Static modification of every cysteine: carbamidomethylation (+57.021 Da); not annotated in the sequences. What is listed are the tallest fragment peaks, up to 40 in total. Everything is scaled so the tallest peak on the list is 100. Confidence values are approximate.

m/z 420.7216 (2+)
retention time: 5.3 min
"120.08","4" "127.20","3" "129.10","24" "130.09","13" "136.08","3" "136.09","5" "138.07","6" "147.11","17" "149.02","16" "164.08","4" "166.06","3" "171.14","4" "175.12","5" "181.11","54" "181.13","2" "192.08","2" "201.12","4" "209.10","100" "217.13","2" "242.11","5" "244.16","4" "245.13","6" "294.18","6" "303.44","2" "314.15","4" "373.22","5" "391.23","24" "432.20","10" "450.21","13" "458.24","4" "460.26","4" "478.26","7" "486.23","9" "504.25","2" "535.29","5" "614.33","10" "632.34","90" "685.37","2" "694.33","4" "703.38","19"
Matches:
  HAPGSPFK, probability 99%
Molecular formula: C39H57N11O10
Mass error: -0.4 ppm
Matched intensity: 86%
Cleavages seen: 7 of 7
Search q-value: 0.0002
Measured neutral mass: 839.429 Da
Order not fixed by the main ion series: none
Interpreted peaks: y1 = 147.11, y2 = 294.18, y3 = 391.23, y4 = 478.26, y5 = 535.29, y6 = 632.34, y7 = 703.38, b2 = 209.10, b5 = 450.21, b7 = 694.33, y1-H2O = 129.10, y1-NH3 = 130.09, y3-H2O = 373.22, y4-H2O = 460.26, y6-H2O = 614.33, y7-H2O = 685.37, b5-H2O = 432.20, a2 = 181.11, internal PF-CO = 217.13, internal PGS = 242.11, internal PF = 245.13, internal PGSPF = 486.23, imm(F) = 120.08

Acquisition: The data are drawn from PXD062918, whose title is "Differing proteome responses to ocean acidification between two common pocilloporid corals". The origin of the sample is Stylophora pistillata. Sample conditions: material: whole body tissue; treatment: seawater pCO2 ~480 ppm (control); time: 62 days; medium: seawater at 28 C; method: Q Exactive HF, label-free. Digestion: trypsin. Ions fragmented via HCD.